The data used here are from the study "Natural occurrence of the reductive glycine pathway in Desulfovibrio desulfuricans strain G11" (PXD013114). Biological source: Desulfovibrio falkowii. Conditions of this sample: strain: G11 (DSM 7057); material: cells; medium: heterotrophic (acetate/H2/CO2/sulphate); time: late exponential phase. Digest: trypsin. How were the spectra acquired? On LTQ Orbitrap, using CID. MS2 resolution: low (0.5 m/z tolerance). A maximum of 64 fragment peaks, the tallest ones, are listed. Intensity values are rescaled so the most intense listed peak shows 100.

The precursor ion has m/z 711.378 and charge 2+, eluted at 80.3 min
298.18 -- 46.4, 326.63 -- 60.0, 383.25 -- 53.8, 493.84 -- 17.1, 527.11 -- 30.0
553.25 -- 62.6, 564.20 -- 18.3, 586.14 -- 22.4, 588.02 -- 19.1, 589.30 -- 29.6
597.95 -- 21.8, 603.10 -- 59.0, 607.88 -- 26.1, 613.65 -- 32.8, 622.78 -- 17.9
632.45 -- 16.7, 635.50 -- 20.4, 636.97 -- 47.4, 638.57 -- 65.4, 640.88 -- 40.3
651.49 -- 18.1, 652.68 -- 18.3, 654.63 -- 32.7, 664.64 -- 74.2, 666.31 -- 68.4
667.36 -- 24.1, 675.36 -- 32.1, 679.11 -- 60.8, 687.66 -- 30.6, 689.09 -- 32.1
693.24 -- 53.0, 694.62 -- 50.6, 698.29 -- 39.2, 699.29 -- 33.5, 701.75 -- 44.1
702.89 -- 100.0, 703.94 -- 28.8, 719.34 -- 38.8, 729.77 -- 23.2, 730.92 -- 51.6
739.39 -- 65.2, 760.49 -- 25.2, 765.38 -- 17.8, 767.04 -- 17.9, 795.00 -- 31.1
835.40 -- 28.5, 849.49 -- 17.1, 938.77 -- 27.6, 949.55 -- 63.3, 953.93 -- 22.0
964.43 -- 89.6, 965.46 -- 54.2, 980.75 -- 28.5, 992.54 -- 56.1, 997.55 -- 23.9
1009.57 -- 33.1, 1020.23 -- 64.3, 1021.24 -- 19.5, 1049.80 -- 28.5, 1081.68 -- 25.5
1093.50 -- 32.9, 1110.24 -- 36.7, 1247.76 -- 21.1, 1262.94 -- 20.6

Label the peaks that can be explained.
553.25  y4
666.31  y5 +L
765.38  y6 +V
383.25  y6(2+)
1009.57  y8 +ED
597.95  y10(2+) +NA
654.63  y11(2+) +L
1247.76  b11
667.36  y5 iso1

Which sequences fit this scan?
NLNAEDVLLQHR, 99%

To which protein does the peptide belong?
Phosphoenolpyruvate synthase (Defa_07660, A0ABQ0E6B7), residues 710 to 721.

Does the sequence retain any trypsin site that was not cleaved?
None present.

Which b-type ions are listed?
b11.

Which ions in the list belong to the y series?
y4, y5, y6, y8, y10 and y11.